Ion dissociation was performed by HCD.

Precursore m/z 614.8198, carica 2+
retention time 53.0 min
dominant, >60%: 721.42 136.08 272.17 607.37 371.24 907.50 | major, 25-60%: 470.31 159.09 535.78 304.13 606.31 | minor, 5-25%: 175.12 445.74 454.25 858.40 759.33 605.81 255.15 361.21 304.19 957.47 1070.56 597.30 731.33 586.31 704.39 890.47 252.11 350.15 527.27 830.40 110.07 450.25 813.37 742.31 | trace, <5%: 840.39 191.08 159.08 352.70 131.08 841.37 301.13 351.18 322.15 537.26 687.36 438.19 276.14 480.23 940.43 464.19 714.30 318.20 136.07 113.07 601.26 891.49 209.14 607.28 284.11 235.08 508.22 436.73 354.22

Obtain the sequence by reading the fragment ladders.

The precursor ion at m/z 614.8198 carries charge 2+, so its neutral mass is 1227.625 Da.

y series from the C-terminal end, starting value H2O + H+ (19.018):
y1 175.12: +156.10 = R
y2 272.17: +97.05 = P
y3 371.24: +99.07 = V
y4 470.31: +99.07 = V
y5 607.37: +137.06 = H
y6 721.42: +114.05 = N
y7 907.50: +186.08 = W
y8 1070.56: +163.06 = Y
Interval from the last y ion to the full peptide (MH+): 158.07 = maybe A + S, or G + T; order not shown

b series read N-terminus first; origin at a proton (1.007):
b2 159.08: +158.07 = maybe A + S, or G + T; order not shown
b4 508.22: +349.14 = maybe W + Y; order not shown
b6 759.33: +251.11 = maybe H + N; order not shown
b7 858.40: +99.07 = V
b8 957.47: +99.07 = V
Subtracting water and the last b ion from MH+: 253.15 = maybe P + R; order not shown

Putting the steps together: {158.07}YWNHVVPR. This is not a full sequence.

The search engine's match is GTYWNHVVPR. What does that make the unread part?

158.07 = GT (calculated 158.069)
The peptide's calculated mass is 1227.615 Da.

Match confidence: confident
Explained peaks: y1 (175.12); y2 (272.17); y3 (371.24); y4 (470.31); y5 (607.37); y5++ (304.19); y6 (721.42); y6++ (361.21); y7 (907.50); y7++ (454.25); y8 (1070.56); y8++ (535.78); y9++ (586.31); b2 (159.08); b4 (508.22); b6 (759.33); b7 (858.40); b8 (957.47); y2-NH3 (255.15); y3-NH3 (354.22); y6-NH3 (704.39); y6-NH3++ (352.70); y7-NH3 (890.47); y7-NH3++ (445.74); y8-NH3++ (527.27); b3-H2O (304.13); b7-H2O (840.39); b7-NH3 (841.37); a2 (131.08); a4 (480.23); a6 (731.33); a7 (830.40); p-H2O++ (605.81); p-NH3++ (606.31); internal NH (252.11); internal WN (301.13); internal YW (350.15); internal NHV (351.18); internal WNH (438.19); internal NHVV (450.25); internal YWN (464.19); imm. H (110.07); imm. Y (136.08); imm. W (159.09)